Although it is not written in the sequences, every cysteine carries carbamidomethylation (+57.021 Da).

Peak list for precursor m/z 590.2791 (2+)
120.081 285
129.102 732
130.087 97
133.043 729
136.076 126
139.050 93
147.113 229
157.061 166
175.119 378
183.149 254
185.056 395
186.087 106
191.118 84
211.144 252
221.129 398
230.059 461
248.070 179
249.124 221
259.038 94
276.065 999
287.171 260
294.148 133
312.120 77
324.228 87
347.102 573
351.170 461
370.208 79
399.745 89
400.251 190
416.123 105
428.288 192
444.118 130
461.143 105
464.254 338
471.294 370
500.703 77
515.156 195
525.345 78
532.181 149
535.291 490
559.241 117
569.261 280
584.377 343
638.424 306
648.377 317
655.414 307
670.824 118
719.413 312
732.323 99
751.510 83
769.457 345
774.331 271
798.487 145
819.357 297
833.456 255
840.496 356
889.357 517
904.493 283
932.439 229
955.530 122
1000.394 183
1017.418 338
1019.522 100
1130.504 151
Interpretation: CDANALALGM[Oxidation]K [high]
Modified residues: oxidation on M10 | Molecular formula: C47H82N14O17S2 | Theoretical neutral mass: 1178.5424 Da | Precursor error: +1.1 ppm | Matched intensity: 54% | Backbone bonds with an ion: 10 of 10 | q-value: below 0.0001 | Source protein: Vitellogenin domain-containing protein (apobb.1, A0A8C4GX89) | Residues whose order the peaks leave open: none
Ion assignments:
- 276.07: b2
- 129.10: y1-H2O
- 133.04: a1
- 347.10: b3
- 535.29: y5
- 351.17: y3
- 471.29: y5-CH4SO
- 840.50: y9-CH4SO
- 769.46: y8-CH4SO
- 584.38: y6-CH4SO
- 464.25: y4
- 648.38: y6
- 719.41: y7
- 655.41: y7-CH4SO
- 904.49: y9
- 287.17: y3-CH4SO
- 833.46: y8
- 147.11: y1
- 515.16: b5-NH3
- 248.07: a2
- 532.18: b5
- 294.15: y2
- 444.12: b4-NH3
- 461.14: b4
- 1019.52: y10
- 130.09: y1-NH3
- 370.21: internal-ANAL

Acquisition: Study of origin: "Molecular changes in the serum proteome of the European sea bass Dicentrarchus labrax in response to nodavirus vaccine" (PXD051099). In terms of species, the sample is from Dicentrarchus labrax. Sample conditions: material: blood serum. Enzyme: trypsin. The instrument in this experiment was Orbitrap Exploris 480.